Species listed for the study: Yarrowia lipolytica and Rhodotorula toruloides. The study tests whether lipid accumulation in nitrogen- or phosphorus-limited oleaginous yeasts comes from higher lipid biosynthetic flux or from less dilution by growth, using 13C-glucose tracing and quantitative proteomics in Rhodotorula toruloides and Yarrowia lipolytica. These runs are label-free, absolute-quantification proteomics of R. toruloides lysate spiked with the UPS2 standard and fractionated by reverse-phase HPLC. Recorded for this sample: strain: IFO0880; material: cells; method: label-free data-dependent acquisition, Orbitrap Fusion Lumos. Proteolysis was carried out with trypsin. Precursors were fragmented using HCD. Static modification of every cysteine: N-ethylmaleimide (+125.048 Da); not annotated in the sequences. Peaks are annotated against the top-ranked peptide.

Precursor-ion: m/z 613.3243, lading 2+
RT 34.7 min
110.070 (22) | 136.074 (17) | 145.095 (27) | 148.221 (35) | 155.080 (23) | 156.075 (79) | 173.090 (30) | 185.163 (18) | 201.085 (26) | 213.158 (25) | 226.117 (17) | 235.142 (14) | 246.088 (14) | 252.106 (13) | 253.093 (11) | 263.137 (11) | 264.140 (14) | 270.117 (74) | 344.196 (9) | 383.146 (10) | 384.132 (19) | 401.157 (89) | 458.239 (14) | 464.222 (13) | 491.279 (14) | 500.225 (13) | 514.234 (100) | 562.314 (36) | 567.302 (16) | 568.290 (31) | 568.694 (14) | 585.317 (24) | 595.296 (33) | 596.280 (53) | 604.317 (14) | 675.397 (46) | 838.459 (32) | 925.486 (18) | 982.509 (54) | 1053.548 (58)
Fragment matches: 136.074 immonium Y; 145.095 a2; 155.080 b2-H2O; 173.090 b2; 226.117 b3-H2O; 491.279 y5; 562.314 y6; 604.317 parent-H2O^2; 675.397 y7; 838.459 y8; 925.486 y9; 982.509 y10; 1053.548 y11
Call: ATAGSYIASGTVK - 99%
PTMs: none | Formula: C53H88N14O19 | Monoisotopic mass: 1224.6350 Da | Error: -0.8 ppm | Share of listed intensity explained: 33% | Order not fixed by the main ion series: A1-T2, S9-K13